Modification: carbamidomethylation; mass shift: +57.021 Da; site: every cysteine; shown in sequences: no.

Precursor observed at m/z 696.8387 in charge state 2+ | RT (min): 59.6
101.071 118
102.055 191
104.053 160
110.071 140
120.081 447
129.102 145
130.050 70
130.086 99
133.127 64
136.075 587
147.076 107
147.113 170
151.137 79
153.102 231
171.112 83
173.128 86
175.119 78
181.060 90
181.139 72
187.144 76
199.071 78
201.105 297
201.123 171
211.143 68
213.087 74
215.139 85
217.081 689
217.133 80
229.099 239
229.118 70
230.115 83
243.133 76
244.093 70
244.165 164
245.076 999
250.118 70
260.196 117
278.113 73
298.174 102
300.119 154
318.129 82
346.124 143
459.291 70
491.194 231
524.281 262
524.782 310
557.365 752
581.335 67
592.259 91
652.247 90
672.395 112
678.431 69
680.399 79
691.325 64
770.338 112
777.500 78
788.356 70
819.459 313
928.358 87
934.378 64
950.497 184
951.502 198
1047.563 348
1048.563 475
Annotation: 102.06 [imm. E], 104.05 [imm. M], 120.08 [imm. F], 129.10 [y1-18], 130.09 [y1-17], 147.11 [y1], 173.13 [SL-28 internal], 201.11 [PM-28 internal], 201.12 [SL internal], 213.09 [DP internal], 217.08 [a2], 229.10 [PM internal], 245.08 [b2], 260.20 [y2], 298.17 [PSL internal], 300.12 [DPS internal], 318.13 [a3], 346.12 [b3], 491.19 [PMFD internal], 524.28 [y9^2], 524.78 [y9^2 isotope], 557.37 [y5], 672.40 [y6], 819.46 [y7], 950.50 [y8], 951.50 [y8 isotope]
Peptide candidates:
1) DETPMFDPSLLK, 0.99
Modifications: none
Monoisotopic mass: 1391.6643 Da
Mass error: -1.0 ppm
Bonds covered: 8 of 11
Observed mass: 1391.663 Da
Order not fixed by the main ion series: D1-E2, P8-L10

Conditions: The sample analysed here came from Homo sapiens. Sample details: strain: HCA2-hTert; material: primary fibroblasts; genotype: ATG5 knockout; treatment: heavy SILAC labeling (13C6 Arg, 13C6 Lys); time: 4 days of labeling; medium: SILAC MEM with 15% dialyzed FBS; setting: confluent quiescent culture; fraction: 3. Fragmentation by HCD.